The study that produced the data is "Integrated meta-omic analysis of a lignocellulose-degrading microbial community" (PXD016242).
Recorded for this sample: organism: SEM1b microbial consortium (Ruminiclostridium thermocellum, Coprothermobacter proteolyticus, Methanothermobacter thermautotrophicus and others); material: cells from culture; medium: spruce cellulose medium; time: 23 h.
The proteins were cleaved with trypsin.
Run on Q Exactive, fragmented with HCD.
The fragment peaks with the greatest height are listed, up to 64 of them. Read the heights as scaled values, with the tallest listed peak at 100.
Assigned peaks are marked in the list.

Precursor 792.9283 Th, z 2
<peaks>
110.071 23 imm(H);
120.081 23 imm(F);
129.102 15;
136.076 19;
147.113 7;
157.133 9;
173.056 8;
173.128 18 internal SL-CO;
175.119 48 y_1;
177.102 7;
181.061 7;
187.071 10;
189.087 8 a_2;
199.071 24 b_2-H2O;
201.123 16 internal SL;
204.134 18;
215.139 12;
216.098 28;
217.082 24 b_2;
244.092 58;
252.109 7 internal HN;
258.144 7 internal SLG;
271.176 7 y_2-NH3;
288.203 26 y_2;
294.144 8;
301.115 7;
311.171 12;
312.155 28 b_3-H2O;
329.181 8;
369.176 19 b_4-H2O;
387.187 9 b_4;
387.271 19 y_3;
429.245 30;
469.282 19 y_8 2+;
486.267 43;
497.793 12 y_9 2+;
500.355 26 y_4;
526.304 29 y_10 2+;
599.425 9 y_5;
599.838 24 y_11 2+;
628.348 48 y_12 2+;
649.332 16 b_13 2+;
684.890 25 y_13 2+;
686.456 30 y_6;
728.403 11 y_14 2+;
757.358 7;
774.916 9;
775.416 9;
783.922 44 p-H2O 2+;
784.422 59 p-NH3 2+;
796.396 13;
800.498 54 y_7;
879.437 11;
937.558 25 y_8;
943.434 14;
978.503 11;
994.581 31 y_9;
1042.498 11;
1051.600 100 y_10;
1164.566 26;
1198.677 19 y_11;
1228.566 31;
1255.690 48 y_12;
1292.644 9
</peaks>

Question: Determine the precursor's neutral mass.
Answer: 1583.842 Da, which is the difference m/z − 1.00728 multiplied by 2.

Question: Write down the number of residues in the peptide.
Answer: The peptide is 15 residues long.

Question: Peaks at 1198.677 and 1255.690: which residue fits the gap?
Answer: Gap 57.013: glycine (G), residue mass 57.021.

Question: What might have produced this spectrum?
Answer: ESLGFGGHNSVLVLR
Assignment confidence: 99%
Further peaks fit a co-eluting peptide: GDAIGEVM(ox)FYGPGAGK/2 at m/z 792.87, with y_1 147.11, b_2 173.06, y_2 204.13, b_3 244.09, y_5 429.25, y_6 486.27, y_8 796.40, y_9 943.43, y_10 1042.50, y_12 1228.57